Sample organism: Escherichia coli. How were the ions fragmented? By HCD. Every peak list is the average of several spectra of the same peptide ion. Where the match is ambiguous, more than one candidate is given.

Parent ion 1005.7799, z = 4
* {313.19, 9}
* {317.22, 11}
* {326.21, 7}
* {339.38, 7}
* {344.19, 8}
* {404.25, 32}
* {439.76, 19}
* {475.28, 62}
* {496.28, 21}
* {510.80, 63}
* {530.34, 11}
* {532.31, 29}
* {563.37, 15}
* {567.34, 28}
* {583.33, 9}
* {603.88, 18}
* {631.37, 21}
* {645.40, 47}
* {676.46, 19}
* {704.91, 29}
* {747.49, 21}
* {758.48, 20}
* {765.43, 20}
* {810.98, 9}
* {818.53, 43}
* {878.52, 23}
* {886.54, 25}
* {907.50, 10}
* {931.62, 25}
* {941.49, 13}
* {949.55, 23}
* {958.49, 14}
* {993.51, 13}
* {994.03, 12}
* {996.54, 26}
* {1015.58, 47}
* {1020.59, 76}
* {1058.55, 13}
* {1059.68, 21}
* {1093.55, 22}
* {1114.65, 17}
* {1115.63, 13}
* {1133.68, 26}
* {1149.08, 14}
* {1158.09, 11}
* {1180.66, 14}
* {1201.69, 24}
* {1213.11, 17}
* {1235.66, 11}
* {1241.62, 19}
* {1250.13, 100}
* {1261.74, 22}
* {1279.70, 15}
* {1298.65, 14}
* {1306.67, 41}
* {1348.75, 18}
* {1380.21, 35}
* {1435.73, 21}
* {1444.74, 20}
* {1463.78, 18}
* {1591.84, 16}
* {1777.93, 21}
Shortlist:
* SDPRPVLIAALQFLGQQAEAHWQDFSVEQILQSAVK, 99%
Calculated monoisotopic mass: 4019.0905 Da
Stretches of unproven order: S1-L7, G15-Q17, A18-E19, A20-H21, A34-K36
Fragment matches:
* {313.19, 9} [int. ALQ]
* {317.22, 11} [y3]
* {326.21, 7} [unassigned]
* {339.38, 7} [unassigned]
* {344.19, 8} [unassigned]
* {404.25, 32} [y4]
* {439.76, 19} [b8^2]
* {475.28, 62} [b9^2]
* {496.28, 21} [unassigned]
* {510.80, 63} [b10^2]
* {530.34, 11} [unassigned]
* {532.31, 29} [y5]
* {563.37, 15} [int. PRPVL]
* {567.34, 28} [b11^2]
* {583.33, 9} [unassigned]
* {603.88, 18} [unassigned]
* {631.37, 21} [b12^2]
* {645.40, 47} [y6]
* {676.46, 19} [int. PRPVLI]
* {704.91, 29} [b13^2]
* {747.49, 21} [unassigned]
* {758.48, 20} [y7]
* {765.43, 20} [b7]
* {810.98, 9} [unassigned]
* {818.53, 43} [unassigned]
* {878.52, 23} [b8]
* {886.54, 25} [y8]
* {907.50, 10} [unassigned]
* {931.62, 25} [unassigned]
* {941.49, 13} [unassigned]
* {949.55, 23} [b9]
* {958.49, 14} [unassigned]
* {993.51, 13} [y17^2]
* {994.03, 12} [y17^2 iso1]
* {996.54, 26} [unassigned]
* {1015.58, 47} [y9]
* {1020.59, 76} [b10]
* {1058.55, 13} [unassigned]
* {1059.68, 21} [unassigned]
* {1093.55, 22} [y19^2]
* {1114.65, 17} [y10]
* {1115.63, 13} [unassigned]
* {1133.68, 26} [b11]
* {1149.08, 14} [y20-NH3^2]
* {1158.09, 11} [unassigned]
* {1180.66, 14} [unassigned]
* {1201.69, 24} [y11]
* {1213.11, 17} [y21-NH3^2]
* {1235.66, 11} [unassigned]
* {1241.62, 19} [y22-NH3^2]
* {1250.13, 100} [y22^2]
* {1261.74, 22} [b12]
* {1279.70, 15} [unassigned]
* {1298.65, 14} [unassigned]
* {1306.67, 41} [y23^2]
* {1348.75, 18} [y12]
* {1380.21, 35} [y24^2]
* {1435.73, 21} [y25-NH3^2]
* {1444.74, 20} [b26-H2O^2]
* {1463.78, 18} [y13]
* {1591.84, 16} [y14]
* {1777.93, 21} [y15]